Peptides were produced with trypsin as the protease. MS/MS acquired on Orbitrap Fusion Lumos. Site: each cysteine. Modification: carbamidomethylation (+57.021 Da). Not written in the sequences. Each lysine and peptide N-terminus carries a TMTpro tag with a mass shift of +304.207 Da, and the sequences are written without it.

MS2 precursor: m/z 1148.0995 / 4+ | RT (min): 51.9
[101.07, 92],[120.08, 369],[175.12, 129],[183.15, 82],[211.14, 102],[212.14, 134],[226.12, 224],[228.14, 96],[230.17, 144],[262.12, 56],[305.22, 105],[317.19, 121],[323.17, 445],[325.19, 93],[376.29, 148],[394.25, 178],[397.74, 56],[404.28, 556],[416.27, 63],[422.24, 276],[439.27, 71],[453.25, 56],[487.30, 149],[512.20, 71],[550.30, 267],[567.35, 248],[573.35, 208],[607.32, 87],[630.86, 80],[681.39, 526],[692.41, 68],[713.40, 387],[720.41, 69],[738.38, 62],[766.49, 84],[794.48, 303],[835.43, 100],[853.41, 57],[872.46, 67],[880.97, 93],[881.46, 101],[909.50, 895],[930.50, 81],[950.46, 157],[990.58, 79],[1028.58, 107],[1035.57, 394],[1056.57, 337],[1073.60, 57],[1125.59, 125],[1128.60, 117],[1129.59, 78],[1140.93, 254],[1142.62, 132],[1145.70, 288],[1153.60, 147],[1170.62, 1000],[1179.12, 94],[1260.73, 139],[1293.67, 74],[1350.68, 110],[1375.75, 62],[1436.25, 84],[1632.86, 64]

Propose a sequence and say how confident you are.
VYNLDFNPPQVQGIDDITGEPLVQQEDDKPEAVAAR, very strong, 99%

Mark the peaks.
* 101.07 = imm(Q)
* 120.08 = imm(F)
* 175.12 = y1
* 183.15 = int PL-CO
* 211.14 = int PL
* 226.12 = int PQ
* 228.14 = int NL
* 262.12 = int FN
* 305.22 = whole tag
* 317.19 = y3
* 323.17 = int PPQ
* 325.19 = int PQV
* 376.29 = a1
* 404.28 = b1
* 416.27 = y4
* 422.24 = int PPQV
* 453.25 = int PQVQ
* 487.30 = y5
* 550.30 = int PPQVQ
* 567.35 = b2
* 573.35 = y8^2+
* 607.32 = int PPQVQG
* 630.86 = y9^2+
* 681.39 = b3
* 713.40 = y7
* 794.48 = b4
* 872.46 = y13-NH3^2+
* 880.97 = y13^2+
* 909.50 = b5
* 930.50 = y14^2+
* 1028.58 = a6
* 1035.57 = y16^2+
* 1056.57 = b6
* 1128.60 = y18^2+
* 1142.62 = a7
* 1145.70 = y8
* 1153.60 = b7-NH3
* 1170.62 = b7
* 1179.12 = y19^2+
* 1260.73 = y9
* 1350.68 = y22^2+
* 1375.75 = y10
* 1632.86 = y12

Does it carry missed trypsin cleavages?
No, none.

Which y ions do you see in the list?
y1, y3, y4, y5, y7, y8, y9, y10, y12, y13, y14, y16, y18, y19 and y22.